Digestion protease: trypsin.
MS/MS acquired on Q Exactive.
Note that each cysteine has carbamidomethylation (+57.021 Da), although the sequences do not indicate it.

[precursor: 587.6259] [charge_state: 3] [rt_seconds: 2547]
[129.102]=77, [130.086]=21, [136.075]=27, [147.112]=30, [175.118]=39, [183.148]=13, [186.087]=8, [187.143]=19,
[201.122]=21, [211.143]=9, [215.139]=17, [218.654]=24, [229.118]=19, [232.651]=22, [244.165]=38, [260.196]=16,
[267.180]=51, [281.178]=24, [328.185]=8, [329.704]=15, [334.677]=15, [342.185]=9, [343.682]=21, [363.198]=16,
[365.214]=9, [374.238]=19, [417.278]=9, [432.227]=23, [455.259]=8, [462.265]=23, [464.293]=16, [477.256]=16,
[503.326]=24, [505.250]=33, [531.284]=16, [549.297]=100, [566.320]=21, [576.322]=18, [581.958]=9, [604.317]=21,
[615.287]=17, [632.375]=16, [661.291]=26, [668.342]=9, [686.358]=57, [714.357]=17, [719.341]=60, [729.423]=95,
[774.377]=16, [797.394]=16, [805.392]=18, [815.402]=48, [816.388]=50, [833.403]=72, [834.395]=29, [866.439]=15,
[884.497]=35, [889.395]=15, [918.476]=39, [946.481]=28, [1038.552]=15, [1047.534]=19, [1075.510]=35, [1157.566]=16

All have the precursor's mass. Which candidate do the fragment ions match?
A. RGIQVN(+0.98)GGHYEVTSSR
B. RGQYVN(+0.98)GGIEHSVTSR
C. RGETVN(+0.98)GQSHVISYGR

Chosen: B (RGQYVN(+0.98)GGIEHSVTSR).

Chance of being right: 99%
Identified fragments:
136.075: Y immonium
175.118: y1
186.087: int(GQ)
201.122: int(VT)
334.677: y6-H2O(2+)
342.185: b3
343.682: y6(2+)
363.198: y3
462.265: y4
477.256: a4
505.250: b4
531.284: y5-H2O
549.297: y5
576.322: a5
581.958: precursor-NH3(3+)
604.317: b5
668.342: y6-H2O
686.358: y6
719.341: b6
774.377: y14(2+)
797.394: y7-H2O
805.392: a8
815.402: y7
833.403: b8
918.476: a9
946.481: b9
1075.510: b10
1157.566: y11